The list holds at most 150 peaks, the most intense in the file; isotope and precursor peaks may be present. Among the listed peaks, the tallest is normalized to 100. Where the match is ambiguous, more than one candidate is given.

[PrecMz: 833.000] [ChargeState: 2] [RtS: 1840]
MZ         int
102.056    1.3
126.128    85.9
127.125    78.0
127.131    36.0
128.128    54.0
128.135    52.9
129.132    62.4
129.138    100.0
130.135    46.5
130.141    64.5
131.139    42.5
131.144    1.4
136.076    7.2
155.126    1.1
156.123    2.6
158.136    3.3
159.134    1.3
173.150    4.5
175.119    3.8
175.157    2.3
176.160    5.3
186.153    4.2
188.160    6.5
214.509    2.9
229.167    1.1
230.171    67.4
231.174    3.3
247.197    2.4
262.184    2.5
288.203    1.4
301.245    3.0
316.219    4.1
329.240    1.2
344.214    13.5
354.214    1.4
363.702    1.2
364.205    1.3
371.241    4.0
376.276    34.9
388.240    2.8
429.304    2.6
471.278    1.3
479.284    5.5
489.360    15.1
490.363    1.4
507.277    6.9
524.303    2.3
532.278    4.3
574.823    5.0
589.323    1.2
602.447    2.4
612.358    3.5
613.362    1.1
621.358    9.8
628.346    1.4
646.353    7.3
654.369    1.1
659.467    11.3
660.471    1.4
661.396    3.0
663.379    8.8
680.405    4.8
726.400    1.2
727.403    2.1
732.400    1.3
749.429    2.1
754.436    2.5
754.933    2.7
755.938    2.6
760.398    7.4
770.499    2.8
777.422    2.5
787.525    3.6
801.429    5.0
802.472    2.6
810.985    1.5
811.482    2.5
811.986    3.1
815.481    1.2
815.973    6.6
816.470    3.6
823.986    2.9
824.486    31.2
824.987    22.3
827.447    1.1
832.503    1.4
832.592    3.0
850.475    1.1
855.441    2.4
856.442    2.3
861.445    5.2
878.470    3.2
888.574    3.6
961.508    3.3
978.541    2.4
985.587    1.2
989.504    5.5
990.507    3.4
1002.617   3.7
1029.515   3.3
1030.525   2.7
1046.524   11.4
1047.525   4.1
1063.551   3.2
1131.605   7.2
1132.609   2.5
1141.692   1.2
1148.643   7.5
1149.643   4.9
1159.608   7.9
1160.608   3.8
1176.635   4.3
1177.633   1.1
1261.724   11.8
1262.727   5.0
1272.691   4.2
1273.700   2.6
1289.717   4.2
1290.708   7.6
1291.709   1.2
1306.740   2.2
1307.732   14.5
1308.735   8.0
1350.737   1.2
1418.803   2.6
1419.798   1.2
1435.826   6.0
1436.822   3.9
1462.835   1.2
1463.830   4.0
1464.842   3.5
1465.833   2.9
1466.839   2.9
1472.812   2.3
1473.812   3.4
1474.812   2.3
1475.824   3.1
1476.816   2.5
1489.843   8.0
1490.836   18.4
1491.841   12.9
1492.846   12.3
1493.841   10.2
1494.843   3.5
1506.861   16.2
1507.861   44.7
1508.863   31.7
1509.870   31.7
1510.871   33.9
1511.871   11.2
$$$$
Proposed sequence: (tmt)-NYRNTQGILK(tmt), probability 99%
PTMs: a TMT 6/10/11-plex tag on the N-terminus and a TMT 6/10/11-plex tag on K10; Calculated mass: 1663.9775 Da; Backbone bonds with an ion: 9 of 9; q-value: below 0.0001; Order taken from the database: none
Fragment ions:
- 376.276: y(1)
- 489.360: y(2)
- 602.447: y(3)
- 659.467: y(4)
- 787.525: y(5)
- 888.574: y(6)
- 1002.617: y(7)
- 661.396: y(9)^2
- 344.214: b(1)
- 507.277: b(2)
- 663.379: b(3)
- 777.422: b(4)
- 878.470: b(5)
- 1063.551: b(7)
- 532.278: b(7)^2
- 1176.635: b(8)
- 1289.717: b(9)
- 770.499: y(5)-NH3
- 985.587: y(7)-NH3
- 1141.692: y(8)-NH3
- 646.353: b(3)-NH3
- 760.398: b(4)-NH3
- 861.445: b(5)-NH3
- 989.504: b(6)-NH3
- 1046.524: b(7)-NH3
- 1159.608: b(8)-NH3
- 1272.691: b(9)-NH3
- 316.219: a(1)
- 479.284: a(2)
- 749.429: a(4)
- 850.475: a(5)
- 1148.643: a(8)
- 1261.724: a(9)
- 823.986: parent-H2O^2
- 824.486: parent-NH3^2
- 136.076: Imm-Y
- 230.171: tag ion
- 126.128: reporter ion
- 127.125: reporter ion
- 127.131: reporter ion
- 128.128: reporter ion
- 128.135: reporter ion
- 129.132: reporter ion
- 129.138: reporter ion
- 130.135: reporter ion
- 130.141: reporter ion
- 131.139: reporter ion
- 131.144: reporter ion
- 231.174: tag ion M+1
- 490.363: y(2) M+1
- 660.471: y(4) M+1
- 824.987: parent-NH3^2 M+1
- 990.507: b(6)-NH3 M+1
- 1047.525: b(7)-NH3 M+1
- 1149.643: a(8) M+1
- 1160.608: b(8)-NH3 M+1
- 1177.633: b(8) M+1
- 1262.727: a(9) M+1
- 1273.700: b(9)-NH3 M+1

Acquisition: The sample was sourced from Mus musculus. Conditions of this sample: material: skeletal muscle. Digestion enzyme: trypsin. Instrument: Q Exactive HF.